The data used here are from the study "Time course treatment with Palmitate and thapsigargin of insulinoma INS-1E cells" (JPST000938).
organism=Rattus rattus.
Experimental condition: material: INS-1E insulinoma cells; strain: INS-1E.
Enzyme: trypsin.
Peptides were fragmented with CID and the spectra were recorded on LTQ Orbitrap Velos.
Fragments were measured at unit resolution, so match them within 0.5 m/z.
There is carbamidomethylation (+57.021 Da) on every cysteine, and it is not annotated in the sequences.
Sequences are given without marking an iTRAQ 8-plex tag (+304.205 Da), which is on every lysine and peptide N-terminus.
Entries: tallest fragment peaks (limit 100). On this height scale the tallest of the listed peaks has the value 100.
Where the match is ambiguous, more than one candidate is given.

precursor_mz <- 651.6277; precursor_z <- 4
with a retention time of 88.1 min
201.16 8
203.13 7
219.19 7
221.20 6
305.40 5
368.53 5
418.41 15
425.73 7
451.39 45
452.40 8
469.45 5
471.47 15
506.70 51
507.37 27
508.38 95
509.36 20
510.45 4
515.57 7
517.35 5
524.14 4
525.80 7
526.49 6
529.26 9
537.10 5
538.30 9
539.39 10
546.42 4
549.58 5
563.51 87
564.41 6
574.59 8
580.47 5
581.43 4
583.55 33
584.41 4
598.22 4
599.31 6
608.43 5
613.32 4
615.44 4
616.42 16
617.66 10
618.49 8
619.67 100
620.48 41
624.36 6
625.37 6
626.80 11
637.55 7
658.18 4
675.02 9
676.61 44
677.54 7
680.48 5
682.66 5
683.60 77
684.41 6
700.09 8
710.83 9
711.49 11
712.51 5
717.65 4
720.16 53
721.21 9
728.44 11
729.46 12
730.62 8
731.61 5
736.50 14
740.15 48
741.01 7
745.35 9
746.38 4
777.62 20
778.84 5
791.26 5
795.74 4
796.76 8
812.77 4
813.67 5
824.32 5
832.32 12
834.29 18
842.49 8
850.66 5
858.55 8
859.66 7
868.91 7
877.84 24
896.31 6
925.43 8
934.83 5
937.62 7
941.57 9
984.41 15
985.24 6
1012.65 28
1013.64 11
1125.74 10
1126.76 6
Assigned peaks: none made
Best candidate: unassigned